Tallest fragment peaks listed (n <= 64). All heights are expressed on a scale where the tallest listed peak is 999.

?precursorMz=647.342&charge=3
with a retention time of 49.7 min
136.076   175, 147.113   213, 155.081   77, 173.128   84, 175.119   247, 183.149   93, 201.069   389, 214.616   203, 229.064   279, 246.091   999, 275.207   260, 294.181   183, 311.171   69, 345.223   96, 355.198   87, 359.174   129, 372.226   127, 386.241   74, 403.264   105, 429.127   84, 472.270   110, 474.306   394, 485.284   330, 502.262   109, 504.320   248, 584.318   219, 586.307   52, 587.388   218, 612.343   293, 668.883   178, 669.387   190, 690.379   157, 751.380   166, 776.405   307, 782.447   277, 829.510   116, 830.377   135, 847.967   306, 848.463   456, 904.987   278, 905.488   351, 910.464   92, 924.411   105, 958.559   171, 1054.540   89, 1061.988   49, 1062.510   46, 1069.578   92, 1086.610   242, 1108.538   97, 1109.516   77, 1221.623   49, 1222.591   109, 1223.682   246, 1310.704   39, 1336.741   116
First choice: MNMNILHQEELIAQKK [near certain, 99%]
Molecular formula: C83H142N24O25S2 | Calculated monoisotopic mass: 1939.0019 Da | Share of listed intensity explained: 57% | Organism: Mus musculus | Precursor neutral mass: 1939.004 Da | Residues whose order the peaks leave open: N4-I5, E10-L11
Marked peaks:
147.113,y1 +K
275.207,y2 +K
403.264,y3 +Q
474.306,y4 +A
587.388,y5 +I
829.510,y7 +EL
958.559,y8 +E
1086.610,y9 +Q
1223.682,y10 +H
612.343,y10++
1336.741,y11 +L
668.883,y11++
782.447,y13++ +NI
847.967,y14++ +M
904.987,y15++ +N
246.091,b2 +MN
386.241,y3-NH3
1069.578,y9-NH3
229.064,b2-NH3
359.174,int(MNI)
669.387,y11++ 13C
848.463,y14++ 13C
905.488,y15++ 13C

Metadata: Sample origin: Mus musculus. Recorded for this sample: material: nuclear extract; extract: GFP-trap immunoprecipitate. The digest was prepared with trypsin. For these measurements the instrument was Q Exactive HF-X and fragmentation was done by HCD.